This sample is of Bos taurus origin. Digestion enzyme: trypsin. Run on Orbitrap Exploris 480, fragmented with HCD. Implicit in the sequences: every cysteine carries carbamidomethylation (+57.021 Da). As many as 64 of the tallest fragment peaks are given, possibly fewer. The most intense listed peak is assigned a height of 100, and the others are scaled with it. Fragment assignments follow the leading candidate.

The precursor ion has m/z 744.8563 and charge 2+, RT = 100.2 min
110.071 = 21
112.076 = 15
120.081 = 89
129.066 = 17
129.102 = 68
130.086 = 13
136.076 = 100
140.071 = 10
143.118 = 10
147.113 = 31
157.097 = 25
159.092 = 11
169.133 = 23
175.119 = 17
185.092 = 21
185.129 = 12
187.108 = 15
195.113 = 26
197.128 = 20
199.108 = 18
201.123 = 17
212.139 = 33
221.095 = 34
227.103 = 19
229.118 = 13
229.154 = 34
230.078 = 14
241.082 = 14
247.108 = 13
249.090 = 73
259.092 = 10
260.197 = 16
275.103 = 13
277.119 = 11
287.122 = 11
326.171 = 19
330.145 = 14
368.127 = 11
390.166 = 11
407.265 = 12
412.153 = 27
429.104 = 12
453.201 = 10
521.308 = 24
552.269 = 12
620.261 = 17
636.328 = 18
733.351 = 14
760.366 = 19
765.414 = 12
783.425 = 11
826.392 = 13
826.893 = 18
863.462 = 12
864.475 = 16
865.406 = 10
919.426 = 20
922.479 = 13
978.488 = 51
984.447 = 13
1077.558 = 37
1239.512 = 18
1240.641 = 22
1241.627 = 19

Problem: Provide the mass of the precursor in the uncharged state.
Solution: 1487.698 Da, i.e. (m/z − 1.00728) × 2.

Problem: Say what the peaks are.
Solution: 147.113 = y1 +K | 260.197 = y2 +L | 407.265 = y3 +F | 521.308 = y4 +N | 863.462 = y7 +NID | 978.488 = y8 +D | 1077.558 = y9 +V | 249.090 = b2 +M(ox)T | 412.153 = b3 +Y | 129.102 = y1-H2O | 130.086 = y1-NH3 | 185.092 = b2-CH4SO | 221.095 = a2 | 201.123 = int(ID-CO) | 229.118 = int(ID) | 230.078 = int(DN) | 120.081 = Imm-F | 136.076 = Imm-Y

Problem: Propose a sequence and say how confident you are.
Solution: M(ox)TYVDNIDNFLK
Estimated probability: 0.99

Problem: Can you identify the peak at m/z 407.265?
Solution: It is y3 at m/z 407.265: the last 3 residues (FLK), charge 1+.

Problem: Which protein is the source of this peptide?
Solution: Sodium/potassium-transporting ATPase subunit beta (ATP1B1, G3MWR4), residues 99 to 110.

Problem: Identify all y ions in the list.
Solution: y1, y2, y3, y4, y7, y8 and y9.

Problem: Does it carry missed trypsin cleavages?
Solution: None present.